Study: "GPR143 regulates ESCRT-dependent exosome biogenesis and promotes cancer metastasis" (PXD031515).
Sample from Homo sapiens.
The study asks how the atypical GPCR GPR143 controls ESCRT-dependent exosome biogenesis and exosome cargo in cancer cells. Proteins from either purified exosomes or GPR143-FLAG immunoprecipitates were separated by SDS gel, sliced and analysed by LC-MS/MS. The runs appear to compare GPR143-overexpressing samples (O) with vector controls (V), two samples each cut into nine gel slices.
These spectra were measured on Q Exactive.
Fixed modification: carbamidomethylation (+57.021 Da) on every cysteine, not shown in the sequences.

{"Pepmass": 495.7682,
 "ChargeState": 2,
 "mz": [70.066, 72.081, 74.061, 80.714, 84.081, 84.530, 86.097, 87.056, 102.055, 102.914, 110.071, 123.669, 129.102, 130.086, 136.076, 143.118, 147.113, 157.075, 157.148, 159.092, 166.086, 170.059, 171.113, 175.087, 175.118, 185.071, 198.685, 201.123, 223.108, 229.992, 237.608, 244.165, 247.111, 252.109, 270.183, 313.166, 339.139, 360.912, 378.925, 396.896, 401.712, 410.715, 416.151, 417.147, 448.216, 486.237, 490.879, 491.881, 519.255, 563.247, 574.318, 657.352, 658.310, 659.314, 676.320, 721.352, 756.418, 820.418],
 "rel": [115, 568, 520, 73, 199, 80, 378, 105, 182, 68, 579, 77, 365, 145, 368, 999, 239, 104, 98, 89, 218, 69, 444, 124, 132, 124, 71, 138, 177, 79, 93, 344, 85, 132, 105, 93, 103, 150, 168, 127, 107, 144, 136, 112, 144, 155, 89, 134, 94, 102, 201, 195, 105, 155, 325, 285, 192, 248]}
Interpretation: [+42.0106]-KVFYTYK
Posterior probability: 95%
Alternative assignments: none in contention
Modified residues: acetylation on the N-terminus
Molecular formula: C50H71N9O12
Monoisotopic mass: 989.5222 Da
Share of listed intensity explained: 42%
Stretches of unproven order: F3-Y6
Assignments: 147.113 is y1, 721.352 is y5, 820.418 is y6, 410.715 is y6²⁺, 171.113 is b1, 270.183 is b2, 129.102 is y1-H2O, 130.086 is y1-NH3, 401.712 is y6-H2O²⁺, 143.118 is a1, 72.081 is imm. V, 74.061 is imm. T, 84.081 is imm. K-NH3, 136.076 is imm. Y